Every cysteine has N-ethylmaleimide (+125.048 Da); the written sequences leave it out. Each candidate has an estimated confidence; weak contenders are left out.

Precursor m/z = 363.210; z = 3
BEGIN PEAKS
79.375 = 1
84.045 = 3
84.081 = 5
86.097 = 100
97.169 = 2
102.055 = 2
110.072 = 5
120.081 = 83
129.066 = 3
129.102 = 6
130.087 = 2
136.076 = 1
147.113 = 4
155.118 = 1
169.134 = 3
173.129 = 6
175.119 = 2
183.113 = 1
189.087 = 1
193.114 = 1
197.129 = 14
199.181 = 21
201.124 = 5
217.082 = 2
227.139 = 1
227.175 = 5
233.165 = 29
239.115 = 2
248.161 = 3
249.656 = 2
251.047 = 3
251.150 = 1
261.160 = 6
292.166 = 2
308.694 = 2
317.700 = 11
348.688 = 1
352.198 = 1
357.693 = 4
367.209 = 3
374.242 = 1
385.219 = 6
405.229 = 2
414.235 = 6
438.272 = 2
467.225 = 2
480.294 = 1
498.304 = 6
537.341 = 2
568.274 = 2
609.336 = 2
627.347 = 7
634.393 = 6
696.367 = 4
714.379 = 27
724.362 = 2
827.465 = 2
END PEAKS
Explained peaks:
ion	m/z
immonium E-H2O	84.045
immonium K-NH3	84.081
immonium L/I	86.097
immonium E	102.055
immonium H	110.072
immonium F	120.081
y1-H2O	129.102
y1-NH3	130.087
y1	147.113
int. LS-CO	173.129
int. LS-H2O	183.113
int. SE-CO	189.087
y3^2+	193.114
int. LL-CO	199.181
int. LS	201.124
int. SE	217.082
int. LL	227.175
a2	233.165
int. HT	239.115
y2	248.161
y4^2+	249.656
int. IH	251.150
b2	261.160
y6-H2O^2+	348.688
int. IHT	352.198
y6^2+	357.693
y3-H2O	367.209
b3	374.242
y3	385.219
y7-H2O^2+	405.229
y7^2+	414.235
int. SEIH	467.225
y4-H2O	480.294
y4	498.304
y5-H2O	609.336
y5	627.347
y6-H2O	696.367
y6	714.379
y7	827.465
Proposed sequence: FLLSEIHTK
Confidence: 99%
Other candidates: none
Mods: none
Formula: C51H82N12O14
Monoisotopic mass: 1086.6073 Da
Bonds covered: 7 of 8
Taxon: Drosophila melanogaster
Observed mass: 1086.608 Da

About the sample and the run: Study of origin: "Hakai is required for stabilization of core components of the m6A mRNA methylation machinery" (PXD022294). The sample material stems from Drosophila melanogaster. Conditions of this sample: strain: S2R+; material: cells; genotype: control knockdown (lacZ dsRNA). The digesting enzyme was trypsin. The spectra come from Q Exactive Plus, and fragmentation was by HCD.